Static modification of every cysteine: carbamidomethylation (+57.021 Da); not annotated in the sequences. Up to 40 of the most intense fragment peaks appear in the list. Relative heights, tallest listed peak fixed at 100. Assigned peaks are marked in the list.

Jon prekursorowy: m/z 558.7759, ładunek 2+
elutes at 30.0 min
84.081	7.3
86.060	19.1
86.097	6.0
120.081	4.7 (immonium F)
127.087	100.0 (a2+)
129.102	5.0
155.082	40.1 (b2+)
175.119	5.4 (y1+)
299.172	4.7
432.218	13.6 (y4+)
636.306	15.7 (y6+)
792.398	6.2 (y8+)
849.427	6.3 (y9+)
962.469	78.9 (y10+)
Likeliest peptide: GPP(ox)GGVGFP(ox)GSR
P(correct): 75%
Other contenders: none close
Observed mass: 1115.537 Da

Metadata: Biological source: Homo sapiens. Protein cleavage by trypsin. Spectra were acquired by HCD fragmentation; the instrument was Q Exactive HF.